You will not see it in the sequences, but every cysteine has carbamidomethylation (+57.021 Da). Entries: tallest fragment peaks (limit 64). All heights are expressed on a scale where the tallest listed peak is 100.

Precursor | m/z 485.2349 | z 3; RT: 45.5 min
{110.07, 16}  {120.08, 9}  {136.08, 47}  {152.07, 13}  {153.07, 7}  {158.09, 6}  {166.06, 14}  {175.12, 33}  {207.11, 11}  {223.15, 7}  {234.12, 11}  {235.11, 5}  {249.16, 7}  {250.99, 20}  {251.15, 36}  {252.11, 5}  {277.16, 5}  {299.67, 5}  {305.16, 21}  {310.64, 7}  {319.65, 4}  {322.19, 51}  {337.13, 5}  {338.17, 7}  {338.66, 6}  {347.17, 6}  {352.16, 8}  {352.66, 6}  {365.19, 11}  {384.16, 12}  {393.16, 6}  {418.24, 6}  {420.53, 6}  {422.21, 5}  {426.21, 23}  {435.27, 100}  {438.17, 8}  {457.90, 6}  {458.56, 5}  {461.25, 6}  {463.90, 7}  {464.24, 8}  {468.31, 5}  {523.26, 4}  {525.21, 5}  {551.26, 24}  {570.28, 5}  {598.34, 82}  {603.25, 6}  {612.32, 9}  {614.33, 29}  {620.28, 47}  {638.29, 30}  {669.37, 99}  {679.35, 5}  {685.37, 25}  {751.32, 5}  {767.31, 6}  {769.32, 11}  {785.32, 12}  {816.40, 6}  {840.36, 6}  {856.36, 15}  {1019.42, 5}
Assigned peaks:
y1 +R 175.12
y2 +F 322.19
y3 +L 435.27
y4 +Y 598.34
y4^2+ 299.67
y5 +A 669.37
y6 +M[Oxidation] 816.40
b2 +IH 251.15
b3 +N 365.19
b4 +G 422.21
b5 +E 551.26
b6 +S 638.29
b6^2+ 319.65
b7 +M[Oxidation] 785.32
b7^2+ 393.16
b8 +A 856.36
b9 +Y 1019.42
y1-17 158.09
y2-17 305.16
y3-17 418.24
b6-18 620.28
b6-18^2+ 310.64
b7-18 767.31
b7-18^2+ 384.16
a2 223.15
a5 523.26
prec-64^3+ 463.90
int. AY-28 207.11
int. AY 235.11
int. YL-28 249.16
int. HN 252.11
int. YL 277.16
int. HNGE 438.17
imm(H) 110.07
imm(F) 120.08
imm(Y) 136.08
prec-64^3+ M+1 464.24
Peptide: IHNGESM[Oxidation]AYLFR
Confidence: 90%
Not ruled out: IHNGESMSYLFR [10%]
Molecular formula: C64H96N18O19S
Theoretical neutral mass: 1452.6820 Da
Precursor mass error: +0.6 ppm
Share of listed intensity explained: 75%
Species: Homo sapiens
Measured neutral mass: 1452.683 Da
Order taken from the database: I1-H2

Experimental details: organism=Homo sapiens. Proteolysis: trypsin. Fragmentation: HCD.